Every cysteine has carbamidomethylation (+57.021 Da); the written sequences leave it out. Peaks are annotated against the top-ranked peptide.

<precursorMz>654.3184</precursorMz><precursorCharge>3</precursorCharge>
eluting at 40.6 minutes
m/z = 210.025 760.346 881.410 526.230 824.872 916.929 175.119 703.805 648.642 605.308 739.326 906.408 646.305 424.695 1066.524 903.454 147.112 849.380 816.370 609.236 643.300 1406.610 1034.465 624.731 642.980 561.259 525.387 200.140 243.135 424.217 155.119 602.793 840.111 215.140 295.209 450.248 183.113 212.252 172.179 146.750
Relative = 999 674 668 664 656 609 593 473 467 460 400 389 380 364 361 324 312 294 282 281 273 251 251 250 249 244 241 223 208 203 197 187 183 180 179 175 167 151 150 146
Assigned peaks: 175.119: y1 +R, 561.259: y4 +EQE, 849.380: y6 +CK, 906.408: y7 +G, 1034.465: y8 +Q, 1406.610: y11 +DEQ, 703.805: y11++, 760.346: y12++ +I, 824.872: y13++ +E, 881.410: y14++ +I, 916.929: y15++ +A, 200.140: b2 +KA, 183.113: b2-NH3, 295.209: b3-H2O, 648.642: prec-NH3+++, 215.140: IE-CO internal, 243.135: IE internal
Call: KAIEIDEQQGCKEQER [99%]
Modifications: only the fixed ones
Elemental formula: C79H133N25O31S
Mass error: +0.7 ppm
Explained intensity: 47%
Bond coverage: 10 of 15
Source protein: FGFR1 oncogene partner 2 homolog (Fgfr1op2, Q9CRA9)
Protein positions: 188-203
Observed mass: 1959.933 Da

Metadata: Sample from Mus musculus. Lysis in Tris/NaCl/Triton buffer with sonication; anti-USP7 immunoprecipitation on Protein A/G magnetic beads; SDS elution; trypsin digestion; nanoLC-MS/MS on EASY-nLC 1000 coupled to a Q Exactive Plus. Peptides were generated by digestion with trypsin. Data were collected on Q Exactive Plus.